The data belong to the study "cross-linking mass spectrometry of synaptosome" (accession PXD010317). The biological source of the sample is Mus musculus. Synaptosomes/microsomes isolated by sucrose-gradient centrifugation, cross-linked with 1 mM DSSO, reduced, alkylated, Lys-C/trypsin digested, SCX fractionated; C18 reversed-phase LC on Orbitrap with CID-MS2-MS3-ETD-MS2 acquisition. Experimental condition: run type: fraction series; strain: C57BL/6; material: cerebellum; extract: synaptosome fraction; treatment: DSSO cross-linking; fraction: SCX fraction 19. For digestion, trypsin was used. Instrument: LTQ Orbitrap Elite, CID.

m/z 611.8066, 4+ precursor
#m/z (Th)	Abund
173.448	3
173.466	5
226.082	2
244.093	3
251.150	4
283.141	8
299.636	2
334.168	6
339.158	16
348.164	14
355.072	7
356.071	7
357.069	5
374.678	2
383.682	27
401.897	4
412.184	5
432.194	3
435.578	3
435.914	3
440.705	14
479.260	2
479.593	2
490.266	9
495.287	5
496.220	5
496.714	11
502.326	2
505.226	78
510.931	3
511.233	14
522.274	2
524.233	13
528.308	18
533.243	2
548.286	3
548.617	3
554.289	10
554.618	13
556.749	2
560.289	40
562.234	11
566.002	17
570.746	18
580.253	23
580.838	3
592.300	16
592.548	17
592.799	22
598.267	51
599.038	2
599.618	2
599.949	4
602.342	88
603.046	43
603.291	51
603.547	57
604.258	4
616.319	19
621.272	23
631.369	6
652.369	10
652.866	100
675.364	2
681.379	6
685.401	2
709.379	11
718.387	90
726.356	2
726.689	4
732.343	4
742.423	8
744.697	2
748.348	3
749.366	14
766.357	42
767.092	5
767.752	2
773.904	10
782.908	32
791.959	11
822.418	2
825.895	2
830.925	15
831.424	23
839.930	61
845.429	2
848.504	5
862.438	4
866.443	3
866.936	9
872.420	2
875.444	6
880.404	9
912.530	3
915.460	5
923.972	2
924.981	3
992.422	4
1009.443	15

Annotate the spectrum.
652.87: y11²⁺, 718.39: y12²⁺, 602.34: y10²⁺, 505.23: b9²⁺, 839.93: y14²⁺, 598.27: b5, 766.36: b7, 560.29: y14³⁺, 782.91: y13²⁺, 383.68: b7²⁺, 831.42: y14-NH3²⁺, 580.25: b5-H2O, 621.27: b11²⁺, 616.32: y16³⁺, 570.75: b10²⁺, 339.16: b6-H2O²⁺, 830.93: y14-H2O²⁺, 1009.44: b9, 348.16: b6²⁺, 511.23: b4, 440.71: b8²⁺, 496.71: b9-NH3²⁺, 562.23: b10-NH3²⁺, 709.38: y12-H2O²⁺, 773.90: y13-H2O²⁺, 880.40: b8, 866.94: y15-NH3²⁺, 283.14: int. PAN, 631.37: y5, 875.44: y15²⁺, 915.46: y16-NH3²⁺, 496.22: b9-H2O²⁺, 412.18: int. PANE, 401.90: y10³⁺, 251.15: b2, 992.42: b9-NH3, 432.19: b8-NH3²⁺, 244.09: int. NE, 435.91: y11³⁺ iso1, 435.58: y11³⁺, 866.44: y15-H2O²⁺, 748.35: b7-H2O, 374.68: b7-H2O²⁺, 479.59: y12³⁺ iso1, 226.08: int. NE-H2O, 923.97: y16²⁺, 299.64: b5²⁺, 479.26: y12³⁺, 522.27: y13³⁺, 502.33: y4

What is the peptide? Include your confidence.
* HLMESPANEMTPTRFAEIIEK: 0.99